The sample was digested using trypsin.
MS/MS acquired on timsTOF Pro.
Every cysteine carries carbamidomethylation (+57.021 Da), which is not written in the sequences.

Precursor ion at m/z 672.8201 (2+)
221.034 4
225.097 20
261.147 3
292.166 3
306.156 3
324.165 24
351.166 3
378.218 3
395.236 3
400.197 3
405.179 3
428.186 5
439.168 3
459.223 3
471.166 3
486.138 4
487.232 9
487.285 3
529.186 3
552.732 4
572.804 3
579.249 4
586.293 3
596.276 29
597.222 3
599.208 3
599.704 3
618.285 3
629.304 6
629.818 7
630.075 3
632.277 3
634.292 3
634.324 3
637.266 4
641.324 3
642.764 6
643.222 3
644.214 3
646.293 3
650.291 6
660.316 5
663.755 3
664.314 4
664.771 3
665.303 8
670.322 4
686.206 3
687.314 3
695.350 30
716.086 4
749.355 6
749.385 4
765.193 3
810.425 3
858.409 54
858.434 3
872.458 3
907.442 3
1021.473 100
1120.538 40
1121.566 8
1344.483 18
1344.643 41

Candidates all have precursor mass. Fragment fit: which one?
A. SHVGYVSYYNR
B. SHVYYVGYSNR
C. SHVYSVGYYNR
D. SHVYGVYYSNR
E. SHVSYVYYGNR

B, peptide SHVYYVGYSNR.

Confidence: very strong, 99%
Labelled peaks: 1021.473 -> y8+; 858.409 -> y7+; 1120.538 -> y9+; 695.350 -> y6+; 596.276 -> y5+; 324.165 -> b3+; 225.097 -> b2+; 487.232 -> b4+; 629.304 -> y10++; 749.355 -> b6+; 650.291 -> b5+; 664.314 -> precursor-NH3++; 579.249 -> y5-NH3+; 400.197 -> int. HVY; 632.277 -> b5-H2O+; 306.156 -> b3-H2O+